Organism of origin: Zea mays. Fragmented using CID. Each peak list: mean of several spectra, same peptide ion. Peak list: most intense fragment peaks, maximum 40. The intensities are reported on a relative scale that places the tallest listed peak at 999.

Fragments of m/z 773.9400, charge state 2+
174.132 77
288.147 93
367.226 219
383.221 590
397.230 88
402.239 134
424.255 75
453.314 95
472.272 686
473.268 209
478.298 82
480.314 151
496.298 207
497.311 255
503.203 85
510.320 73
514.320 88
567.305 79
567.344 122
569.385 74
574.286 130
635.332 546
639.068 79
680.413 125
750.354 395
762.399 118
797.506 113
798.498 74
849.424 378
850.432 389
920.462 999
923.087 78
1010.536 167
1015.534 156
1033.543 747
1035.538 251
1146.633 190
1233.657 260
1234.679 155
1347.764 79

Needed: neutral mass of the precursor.
1545.865 Da, which is the difference m/z − 1.00728 multiplied by 2.

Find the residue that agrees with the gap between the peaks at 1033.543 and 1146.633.
The observed gap, 113.090, agrees with the residue mass of leucine or isoleucine (L/I), 113.084.

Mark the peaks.
b4-H2O (383.221), y4 (472.272), y4 iso1 (473.268), b5 (514.320), y5 (635.332), y6 (750.354), b8 (797.506), b8 iso1 (798.498), y7 (849.424), y7 iso1 (850.432), y8 (920.462), y9-H2O (1015.534), y9 (1033.543), y10 (1146.633), y11 (1233.657), y11 iso1 (1234.679)

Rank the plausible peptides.
* TVLSILAVDYPVEK | 99%

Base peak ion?
You are looking at y8 at m/z 920.462, which corresponds to the last 8 residues (AVDYPVEK), charge 1+.

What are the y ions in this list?
y4, y5, y6, y7, y8, y9, y10 and y11.

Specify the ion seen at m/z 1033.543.
That's y9 at m/z 1033.543, in other words the last 9 residues (LAVDYPVEK), charge 1+.